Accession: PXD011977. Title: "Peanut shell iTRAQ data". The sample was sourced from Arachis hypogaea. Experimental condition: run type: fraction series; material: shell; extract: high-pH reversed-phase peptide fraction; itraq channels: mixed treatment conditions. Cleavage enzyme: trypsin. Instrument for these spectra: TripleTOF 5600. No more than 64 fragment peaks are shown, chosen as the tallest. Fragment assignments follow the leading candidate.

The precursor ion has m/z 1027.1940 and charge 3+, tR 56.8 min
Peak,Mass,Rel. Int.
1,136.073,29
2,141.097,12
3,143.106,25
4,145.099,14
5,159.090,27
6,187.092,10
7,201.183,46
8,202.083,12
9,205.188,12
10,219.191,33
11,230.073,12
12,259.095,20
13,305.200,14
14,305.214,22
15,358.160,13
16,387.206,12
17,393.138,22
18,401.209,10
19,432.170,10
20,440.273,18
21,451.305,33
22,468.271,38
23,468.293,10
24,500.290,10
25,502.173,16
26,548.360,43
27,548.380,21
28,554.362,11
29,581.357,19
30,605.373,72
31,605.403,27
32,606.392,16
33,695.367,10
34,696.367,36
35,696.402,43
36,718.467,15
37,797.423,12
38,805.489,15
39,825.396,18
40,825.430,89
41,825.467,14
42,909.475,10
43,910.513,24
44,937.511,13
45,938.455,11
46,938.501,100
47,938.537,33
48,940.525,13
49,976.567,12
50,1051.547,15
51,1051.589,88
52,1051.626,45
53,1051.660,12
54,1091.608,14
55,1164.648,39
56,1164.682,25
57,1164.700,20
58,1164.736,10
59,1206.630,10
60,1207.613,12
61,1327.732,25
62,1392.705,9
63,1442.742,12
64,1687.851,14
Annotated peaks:
y2 +PK[iTRAQ8plex]	548.380
y3 +G	605.403
y4 +L	718.467
y7 +GNS	976.567
y8 +D	1091.608
y9 +D	1206.630
y10 +W	1392.705
b1 +[iTRAQ8plex]-Y	468.271
b2 +L	581.357
b4 +DE	825.430
b5 +L	938.501
b6 +I	1051.589
b7 +L	1164.682
b8 +Y	1327.732
b11 +DNM	1687.851
a1	440.273
a5	910.513
LDE internal	358.160
YDN internal	393.138
NMW internal	432.170
immonium Y	136.073
immonium W	159.090
whole tag	305.214
Putative IDs:
1) [iTRAQ8plex]-YLDELILYDNMWDDGNSLGPK[iTRAQ8plex] - 99%
Mods: an iTRAQ 8-plex tag on the N-terminus and an iTRAQ 8-plex tag on K21
Precursor mass error: +4.3 ppm
Intensity explained: 45%
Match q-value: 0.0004
Neutral mass: 3078.560 Da